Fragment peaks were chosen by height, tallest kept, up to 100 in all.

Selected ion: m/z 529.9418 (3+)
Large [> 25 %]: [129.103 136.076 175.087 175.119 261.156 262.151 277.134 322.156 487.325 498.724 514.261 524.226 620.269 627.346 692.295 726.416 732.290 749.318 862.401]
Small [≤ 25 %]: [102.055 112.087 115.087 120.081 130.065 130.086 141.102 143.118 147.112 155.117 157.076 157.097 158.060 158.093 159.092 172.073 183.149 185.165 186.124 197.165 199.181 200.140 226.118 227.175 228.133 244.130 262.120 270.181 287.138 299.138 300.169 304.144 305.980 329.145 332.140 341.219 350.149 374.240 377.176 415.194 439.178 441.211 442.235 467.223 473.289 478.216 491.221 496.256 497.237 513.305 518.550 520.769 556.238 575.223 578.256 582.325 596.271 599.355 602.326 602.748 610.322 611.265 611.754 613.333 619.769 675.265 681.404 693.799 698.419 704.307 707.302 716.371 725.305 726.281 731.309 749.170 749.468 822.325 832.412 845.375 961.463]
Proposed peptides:
1. [Carbamidomethyl]-KNDVIVLGNSNDSR	40%
2. [Carbamidomethyl]-KNDVLVLGNSNDSR	40%
3. K[Carbamidomethyl]NDVIVLGNSNDSR	5%
4. other	15%
Observed mass: 1586.804 Da
Explained peaks for the leading candidate: immonium R-NH3 112.087, y1-NH3 158.093, y1 175.119, b1 186.124, y2 262.151, internal-VLG 270.181, b2 300.169, internal-NDV 329.145, y3 377.176, b3 415.194, y4 491.221, b4-H2O 496.256, b4-NH3 497.237, b4 514.261, y5 578.256, a5 599.355, b5-NH3 610.322, b5 627.346, y6-NH3 675.265, y6 692.295, a6 698.419, b6 726.416, y7-H2O 731.309, y7-NH3 732.290, y7 749.318, y8-NH3 845.375, y8 862.401, y9 961.463

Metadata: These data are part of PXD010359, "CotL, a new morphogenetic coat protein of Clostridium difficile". Taxon: Clostridioides difficile 630. The proteins underwent trypsin digestion. Fragmentation was carried out by HCD, with Q Exactive HF as the instrument.